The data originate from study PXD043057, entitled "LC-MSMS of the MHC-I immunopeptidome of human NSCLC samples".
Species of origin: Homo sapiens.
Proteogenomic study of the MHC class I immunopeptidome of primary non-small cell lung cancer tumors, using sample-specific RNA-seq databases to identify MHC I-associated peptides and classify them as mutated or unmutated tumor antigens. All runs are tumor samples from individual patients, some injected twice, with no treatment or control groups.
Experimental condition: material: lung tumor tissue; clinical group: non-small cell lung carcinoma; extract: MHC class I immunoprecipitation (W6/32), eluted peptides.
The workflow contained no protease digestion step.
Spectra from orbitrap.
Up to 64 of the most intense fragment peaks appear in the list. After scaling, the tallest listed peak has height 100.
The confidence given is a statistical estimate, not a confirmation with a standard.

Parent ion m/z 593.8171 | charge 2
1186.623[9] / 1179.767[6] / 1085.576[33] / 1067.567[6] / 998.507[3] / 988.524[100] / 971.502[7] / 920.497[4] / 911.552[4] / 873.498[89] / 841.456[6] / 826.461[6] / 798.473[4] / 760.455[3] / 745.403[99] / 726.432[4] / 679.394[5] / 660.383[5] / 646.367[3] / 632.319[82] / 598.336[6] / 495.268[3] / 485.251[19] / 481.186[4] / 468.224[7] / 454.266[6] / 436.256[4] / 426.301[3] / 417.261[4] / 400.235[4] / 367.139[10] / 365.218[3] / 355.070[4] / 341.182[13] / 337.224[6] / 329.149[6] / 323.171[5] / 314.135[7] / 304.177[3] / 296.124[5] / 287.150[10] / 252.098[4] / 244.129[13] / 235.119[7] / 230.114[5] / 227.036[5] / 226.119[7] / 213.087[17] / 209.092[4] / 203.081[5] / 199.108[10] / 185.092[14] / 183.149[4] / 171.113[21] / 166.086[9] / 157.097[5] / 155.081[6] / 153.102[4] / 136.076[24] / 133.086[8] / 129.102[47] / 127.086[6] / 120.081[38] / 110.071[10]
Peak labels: 120.081 = imm(F) | 136.076 = imm(Y) | 166.086 = y1 | 171.113 = a2 | 185.092 = internal PD-CO | 199.108 = b2 | 213.087 = internal PD | 244.129 = internal DK | 296.124 = b3-H2O | 304.177 = internal FR | 314.135 = b3 | 329.149 = y2 | 341.182 = internal PDK | 417.261 = internal IFR | 454.266 = internal PDKI | 468.224 = y3-NH3 | 485.251 = y3 | 632.319 = y4 | 745.403 = y5 | 841.456 = b7-NH3 | 873.498 = y6 | 971.502 = y7-NH3 | 988.524 = y7 | 1067.567 = y8-H2O | 1085.576 = y8 | 1186.623 = prec
Call: TPDKIFRYF
Conf.: firm, 99%
Close rivals: -
Modified residues: none; Molecular formula: C58H83N13O14; Mass error: +1.2 ppm; Share of listed intensity explained: 73%; Bond coverage: 8 of 8; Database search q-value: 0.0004; Taxon: Homo sapiens; Neutral mass: 1185.620 Da